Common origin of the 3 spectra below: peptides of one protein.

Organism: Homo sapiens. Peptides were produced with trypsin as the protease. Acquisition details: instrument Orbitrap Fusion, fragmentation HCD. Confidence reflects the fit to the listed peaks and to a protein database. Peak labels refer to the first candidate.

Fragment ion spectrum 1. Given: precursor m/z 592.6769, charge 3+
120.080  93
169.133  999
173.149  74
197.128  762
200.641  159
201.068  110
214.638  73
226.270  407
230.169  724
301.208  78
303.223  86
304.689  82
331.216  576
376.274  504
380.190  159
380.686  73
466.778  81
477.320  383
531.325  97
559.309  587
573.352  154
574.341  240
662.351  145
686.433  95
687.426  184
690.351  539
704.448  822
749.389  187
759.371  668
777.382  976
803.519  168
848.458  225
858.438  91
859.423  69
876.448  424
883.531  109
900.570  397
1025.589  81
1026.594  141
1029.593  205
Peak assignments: internal VP-CO = 169.133; internal VP = 197.128; tag ion = 230.169; a1 = 303.223; b1 = 331.216; y1 = 376.274; y2 = 477.320; b3 = 559.309; y3-H2O = 573.352; y3-NH3 = 574.341; a4 = 662.351; y4-H2O = 686.433; y4-NH3 = 687.426; b4 = 690.351; y4 = 704.448; a5 = 749.389; b5-H2O = 759.371; b5 = 777.382; y5 = 803.519; a6 = 848.458; b6-H2O = 858.438; b6 = 876.448; y6-NH3 = 883.531; y6 = 900.570
Hits:
- [TMT6plex]-TPMMSVPVLNTK[TMT6plex] - firm, 99%

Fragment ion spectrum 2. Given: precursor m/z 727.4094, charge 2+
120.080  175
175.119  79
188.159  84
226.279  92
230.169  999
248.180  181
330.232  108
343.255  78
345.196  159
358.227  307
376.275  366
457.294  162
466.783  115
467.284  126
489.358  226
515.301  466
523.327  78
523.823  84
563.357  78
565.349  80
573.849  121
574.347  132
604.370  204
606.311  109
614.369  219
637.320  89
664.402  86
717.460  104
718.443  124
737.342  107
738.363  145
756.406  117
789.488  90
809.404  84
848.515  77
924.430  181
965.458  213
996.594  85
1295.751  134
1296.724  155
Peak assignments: imm F = 120.080; tag ion = 230.169; b1 = 345.196; y1 = 376.275; y2 = 489.358; b3 = 606.311; y4 = 717.460; b4 = 737.342; y5 = 848.515; b6 = 965.458
Hits:
- [TMT6plex]-DFNMIDLK[TMT6plex] - firm, 99%

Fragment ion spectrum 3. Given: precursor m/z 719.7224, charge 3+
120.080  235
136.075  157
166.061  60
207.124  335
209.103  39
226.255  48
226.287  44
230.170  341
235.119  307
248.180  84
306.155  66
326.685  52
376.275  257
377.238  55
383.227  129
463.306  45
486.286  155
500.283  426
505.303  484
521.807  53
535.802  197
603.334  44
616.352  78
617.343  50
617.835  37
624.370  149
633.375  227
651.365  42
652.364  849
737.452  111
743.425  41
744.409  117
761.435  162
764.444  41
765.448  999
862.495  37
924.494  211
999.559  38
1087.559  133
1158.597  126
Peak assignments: imm F = 120.080; imm Y = 136.075; internal PH-CO = 207.124; internal HA = 209.103; tag ion = 230.170; internal PH = 235.119; internal PHA = 306.155; y1 = 376.275; b1 = 377.238; b6++ = 500.283; b7++ = 535.802; y3-NH3 = 616.352; a3 = 624.370; y3 = 633.375; b3 = 652.364; a4 = 737.452; y4-H2O = 743.425; y4-NH3 = 744.409; y4 = 761.435; b4 = 765.448; b5 = 862.495; y5 = 924.494; b6 = 999.559; y6 = 1087.559; y7 = 1158.597
Hits:
- [TMT6plex]-FQFLPHAYYQQEK[TMT6plex] - firm, 99%

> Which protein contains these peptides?
DNA-directed RNA polymerase I subunit RPA1 (POLR1A, O95602).